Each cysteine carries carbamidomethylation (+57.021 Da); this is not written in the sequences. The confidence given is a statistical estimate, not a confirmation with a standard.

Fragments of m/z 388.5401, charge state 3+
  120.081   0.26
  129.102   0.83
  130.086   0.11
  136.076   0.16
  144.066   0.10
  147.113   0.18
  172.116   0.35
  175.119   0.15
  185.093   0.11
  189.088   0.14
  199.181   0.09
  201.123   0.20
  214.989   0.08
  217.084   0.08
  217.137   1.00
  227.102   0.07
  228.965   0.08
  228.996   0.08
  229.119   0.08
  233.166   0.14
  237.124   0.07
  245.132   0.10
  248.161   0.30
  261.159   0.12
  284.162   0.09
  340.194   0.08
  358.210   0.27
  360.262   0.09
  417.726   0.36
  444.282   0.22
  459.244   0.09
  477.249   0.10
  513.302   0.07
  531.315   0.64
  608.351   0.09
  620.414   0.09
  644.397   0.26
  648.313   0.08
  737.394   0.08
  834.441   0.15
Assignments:
| m/z | ion |
|---|---|
| 147.113 | y1 +K |
| 261.159 | y2 +N |
| 358.210 | y3 +P |
| 608.351 | y5 +LH |
| 737.394 | y6 +E |
| 834.441 | y7 +P |
| 417.726 | y7 2+ |
| 229.119 | b2 +LD |
| 129.102 | y1-H2O |
| 130.086 | y1-NH3 |
| 459.244 | y8-H2O 2+ |
| 201.123 | a2 |
| 477.249 | internal-PELH |
Putative peptide: LDTPELHPNK, probability 99%
Modified residues: none | Elemental formula: C51H82N14O17 | Theoretical neutral mass: 1162.5982 Da | Mass error: +0.2 ppm | Intensity explained: 35% | Bond coverage: 7 of 9 | Neutral mass: 1162.598 Da | Stretches of unproven order: L1-D2, L6-H7

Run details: The sample: organism: Metallosphaera javensis; material: whole cells; treatment: none (host monoculture). Proteolysis: trypsin. Tandem mass spectra were obtained on Orbitrap Exploris 480 by means of HCD fragmentation.